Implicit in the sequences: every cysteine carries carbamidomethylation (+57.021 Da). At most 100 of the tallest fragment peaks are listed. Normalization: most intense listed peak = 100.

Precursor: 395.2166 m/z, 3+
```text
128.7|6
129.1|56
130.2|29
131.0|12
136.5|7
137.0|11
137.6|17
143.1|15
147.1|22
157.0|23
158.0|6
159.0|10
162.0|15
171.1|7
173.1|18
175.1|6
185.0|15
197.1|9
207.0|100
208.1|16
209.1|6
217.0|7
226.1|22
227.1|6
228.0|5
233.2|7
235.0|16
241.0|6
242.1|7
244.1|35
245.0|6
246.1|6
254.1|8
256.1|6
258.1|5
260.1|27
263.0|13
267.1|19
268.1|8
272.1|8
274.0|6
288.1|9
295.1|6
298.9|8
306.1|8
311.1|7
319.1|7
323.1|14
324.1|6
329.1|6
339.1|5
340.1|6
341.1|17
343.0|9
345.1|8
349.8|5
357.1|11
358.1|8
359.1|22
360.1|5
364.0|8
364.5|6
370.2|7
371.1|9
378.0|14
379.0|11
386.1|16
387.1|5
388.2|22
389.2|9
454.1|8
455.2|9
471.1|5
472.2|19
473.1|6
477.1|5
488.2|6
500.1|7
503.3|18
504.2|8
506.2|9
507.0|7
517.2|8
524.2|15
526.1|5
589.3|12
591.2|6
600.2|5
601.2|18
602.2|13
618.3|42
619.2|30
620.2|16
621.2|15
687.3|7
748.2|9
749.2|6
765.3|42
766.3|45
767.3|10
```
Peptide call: IASFFDDKIK - very high
Modified residues: none
Molecular formula: C56H86N12O16
Theoretical neutral mass: 1182.6285 Da
Mass error: -0.4 ppm
Share of listed intensity explained: 32%
Cleavages seen: 8 of 9
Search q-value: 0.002
Protein match: Nitrogenase protein alpha chain (nifD, O84929)
Peak identities: {"129.1": "y_1-H2O+", "147.1": "y_1+", "185.0": "b_2+", "207.0": "y_5+++", "242.1": "y_2-H2O+", "244.1": "a_3+", "254.1": "b_3-H2O+", "260.1": "y_2+", "272.1": "b_3+", "341.1": "b_6++", "388.2": "y_3+", "503.3": "y_4+", "504.2": "y_4+ M+1", "618.3": "y_5+", "765.3": "y_6+"}

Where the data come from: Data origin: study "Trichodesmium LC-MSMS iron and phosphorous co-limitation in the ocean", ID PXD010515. Organism: Trichodesmium erythraeum IMS101. Recorded for this sample: strain: IMS101. The peptides come from proteins digested with trypsin. Which instrument? Orbitrap Fusion. Expect fragment mass errors of up to 0.5 m/z.